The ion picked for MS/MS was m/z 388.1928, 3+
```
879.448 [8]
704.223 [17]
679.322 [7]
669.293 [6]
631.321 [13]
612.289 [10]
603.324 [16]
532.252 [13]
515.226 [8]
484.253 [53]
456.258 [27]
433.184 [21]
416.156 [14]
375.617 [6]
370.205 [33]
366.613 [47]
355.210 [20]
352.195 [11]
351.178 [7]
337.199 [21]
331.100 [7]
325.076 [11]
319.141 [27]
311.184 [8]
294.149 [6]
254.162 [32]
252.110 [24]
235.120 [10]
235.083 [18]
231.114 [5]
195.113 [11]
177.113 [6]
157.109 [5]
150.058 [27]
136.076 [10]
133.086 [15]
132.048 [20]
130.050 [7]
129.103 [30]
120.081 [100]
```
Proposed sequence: RPTEFVNHY
Reliability: 0.99
Runners-up: nothing close
Formula: C53H75N15O15 | Calculated monoisotopic mass: 1161.5567 Da | Error: -0.1 ppm | Matched intensity: 56% | Protein match: Activin receptor type-1-like (ACVRL1, P37023) | Organism: Homo sapiens
Labelled peaks:
319.141: y2 +HY
433.184: y3 +N
532.252: y4 +V
679.322: y5 +F
254.162: b2 +RP
355.210: b3 +T
484.253: b4 +E
631.321: b5 +F
416.156: y3-17
515.226: y4-17
337.199: b3-18
456.258: a4
603.324: a5
252.110: internal NH
351.178: internal VNH
120.081: immonium F
136.076: immonium Y

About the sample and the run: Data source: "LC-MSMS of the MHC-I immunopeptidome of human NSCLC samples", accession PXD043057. Organism of origin: Homo sapiens. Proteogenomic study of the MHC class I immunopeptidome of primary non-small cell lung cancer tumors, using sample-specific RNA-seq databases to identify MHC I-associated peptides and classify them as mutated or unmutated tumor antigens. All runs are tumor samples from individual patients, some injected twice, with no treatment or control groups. Sample conditions: material: lung tumor tissue; clinical group: non-small cell lung carcinoma; extract: MHC class I immunoprecipitation (W6/32), eluted peptides. The peptides were analyzed without enzymatic digestion. Spectra from orbitrap.